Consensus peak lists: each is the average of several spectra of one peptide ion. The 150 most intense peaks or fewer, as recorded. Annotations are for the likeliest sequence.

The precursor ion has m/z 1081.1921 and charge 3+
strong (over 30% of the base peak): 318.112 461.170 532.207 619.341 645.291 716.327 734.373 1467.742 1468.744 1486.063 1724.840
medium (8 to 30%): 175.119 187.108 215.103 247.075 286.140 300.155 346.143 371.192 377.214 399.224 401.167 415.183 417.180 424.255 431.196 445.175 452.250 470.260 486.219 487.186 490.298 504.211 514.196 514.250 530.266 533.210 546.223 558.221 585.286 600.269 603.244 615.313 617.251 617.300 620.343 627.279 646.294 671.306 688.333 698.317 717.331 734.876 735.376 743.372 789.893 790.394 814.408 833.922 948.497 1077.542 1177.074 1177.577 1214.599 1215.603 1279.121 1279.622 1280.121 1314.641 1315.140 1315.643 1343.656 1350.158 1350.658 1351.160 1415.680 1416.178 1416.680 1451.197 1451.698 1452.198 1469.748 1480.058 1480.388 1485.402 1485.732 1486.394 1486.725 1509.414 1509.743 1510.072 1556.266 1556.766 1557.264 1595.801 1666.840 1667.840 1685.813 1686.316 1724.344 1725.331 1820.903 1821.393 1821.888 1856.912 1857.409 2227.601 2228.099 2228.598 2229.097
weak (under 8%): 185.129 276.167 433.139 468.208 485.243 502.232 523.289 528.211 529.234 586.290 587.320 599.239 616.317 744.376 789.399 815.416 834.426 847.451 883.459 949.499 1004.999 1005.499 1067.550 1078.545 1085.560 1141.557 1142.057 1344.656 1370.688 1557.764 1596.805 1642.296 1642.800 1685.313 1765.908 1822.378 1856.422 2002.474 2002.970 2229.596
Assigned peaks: 175.119 (y1 +R), 276.167 (y2 +T), 377.214 (y3 +T), 490.298 (y4 +L), 619.341 (y5 +E), 734.373 (y6 +D), 847.451 (y7 +L), 948.497 (y8 +T), 1077.542 (y9 +E), 1214.599 (y10 +H), 1370.688 (y12 +GV), 1467.742 (y13 +P), 1595.801 (y14 +Q), 1666.840 (y15 +A), 833.922 (y15 2+), 1765.908 (y16 +V), 883.459 (y16 2+), 1004.999 (y18 2+ +NE), 1141.557 (y20 2+ +C[Carbamidomethyl]L), 1177.074 (y21 2+ +A), 1279.121 (y23 2+ +GF), 1314.641 (y24 2+ +A), 1350.158 (y25 2+ +A), 530.266 (y9-H2O 2+), 789.399 (y14-H2O 2+), 789.893 (y14-NH3 2+), 300.155 (internal EVA), 620.343 (y5 isotope), 735.376 (y6 isotope), 790.394 (y14-NH3 2+ isotope), 834.426 (y15 2+ isotope), 949.499 (y8 isotope), 1005.499 (y18 2+ isotope), 1078.545 (y9 isotope), 1142.057 (y20 2+ isotope), 1177.577 (y21 2+ isotope), 1215.603 (y10 isotope), 1279.622 (y23 2+ isotope), 1280.121 (y23 2+ 2nd isotope), 1315.140 (y24 2+ isotope), 1315.643 (y24 2+ 2nd isotope), 1350.658 (y25 2+ isotope), 1351.160 (y25 2+ 2nd isotope), 1468.744 (y13 isotope), 1469.748 (y13 2nd isotope), 1596.805 (y14 isotope), 1667.840 (y15 isotope)
Possible sequences:
  NPIAM[Oxidation]AAGFAC[Carbamidomethyl]LNEVAQPGVHETLDELTTR - almost certain
Calculated monoisotopic mass: 3240.5543 Da
Bonds covered: 21 of 29
From protein: Glutamate-1-semialdehyde 2,1-aminomutase (hemL, P23893)
Residues: 301-330
Organism: Escherichia coli
Residues whose order the peaks leave open: N1-M5, G8-F9, C11-L12, N13-E14, G19-V20

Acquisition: Sample: Escherichia coli. Fragmentation mode: HCD.